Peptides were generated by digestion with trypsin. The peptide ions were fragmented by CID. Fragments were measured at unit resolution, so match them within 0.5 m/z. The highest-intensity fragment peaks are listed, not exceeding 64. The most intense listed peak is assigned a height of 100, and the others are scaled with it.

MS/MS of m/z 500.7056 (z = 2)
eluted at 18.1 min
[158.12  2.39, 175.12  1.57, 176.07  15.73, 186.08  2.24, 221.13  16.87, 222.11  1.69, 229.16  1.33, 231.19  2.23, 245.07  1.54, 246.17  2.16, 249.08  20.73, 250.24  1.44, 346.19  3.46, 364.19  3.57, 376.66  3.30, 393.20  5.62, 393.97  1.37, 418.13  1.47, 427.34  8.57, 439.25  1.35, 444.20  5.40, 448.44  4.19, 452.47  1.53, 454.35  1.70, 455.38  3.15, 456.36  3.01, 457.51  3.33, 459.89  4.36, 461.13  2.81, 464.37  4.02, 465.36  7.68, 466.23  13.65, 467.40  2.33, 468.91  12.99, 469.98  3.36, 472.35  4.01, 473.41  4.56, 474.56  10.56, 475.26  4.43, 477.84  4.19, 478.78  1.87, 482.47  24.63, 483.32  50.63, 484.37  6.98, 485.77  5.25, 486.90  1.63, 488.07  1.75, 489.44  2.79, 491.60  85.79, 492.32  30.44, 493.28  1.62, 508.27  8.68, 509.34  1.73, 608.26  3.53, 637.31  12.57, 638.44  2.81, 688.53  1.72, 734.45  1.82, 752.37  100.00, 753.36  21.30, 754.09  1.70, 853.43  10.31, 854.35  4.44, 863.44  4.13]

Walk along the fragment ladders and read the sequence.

Since the precursor at m/z 500.7056 has charge 2+, its neutral mass is 999.397 Da.

From a start of water plus a proton (19.018), the y ions read from the C-terminal end:
y1 175.12: +156.10 = R
y2 246.17: +71.05 = A
y3 393.20: +147.03 = maybe F, or M(+15.99)
y4 508.27: +115.07 = D
y5 637.31: +129.04 = E
y6 752.37: +115.06 = D
y7 853.43: +101.06 = T
Gap from the last y ion to MH+: 146.97 = F

b ladder, read from the N-terminal end, beginning with a proton (1.007):
b2 249.08: +248.07 = possibly F + T, or M(+15.99) + T
b3 364.19: +115.11 = D
b5 608.26: +244.07 = possibly D + E, or F + P, or L/I + M, or M(+15.99) + P
MH+ minus water minus the last b ion: 374.13 = an open gap

Sequence with mass gaps: FTDED[gap 147.03]AR.

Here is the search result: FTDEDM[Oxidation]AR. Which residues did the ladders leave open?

M[Oxidation] accounts for the 147.03 gap (calc. 147.035).
Whole peptide: calculated 999.397 Da, measured 999.397.

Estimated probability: 99%
Peak identities: {"y(1) +R": 175.12, "y(2) +A": 246.17, "y(3) +M[Oxidation]": 393.20, "y(4) +D": 508.27, "y(5) +E": 637.31, "y(6) +D": 752.37, "y(6)²⁺": 376.66, "y(7) +T": 853.43, "y(7)²⁺": 427.34, "b(2) +FT": 249.08, "b(3) +D": 364.19, "b(5) +ED": 608.26, "y(1)-NH3": 158.12, "b(2)-H2O": 231.19, "b(3)-H2O": 346.19, "b(4)-H2O": 475.26, "a(2)": 221.13, "prec-H2O²⁺": 491.60, "y(4)+i": 509.34, "y(5)+i": 638.44, "y(6)+i": 753.36, "y(7)+i": 854.35}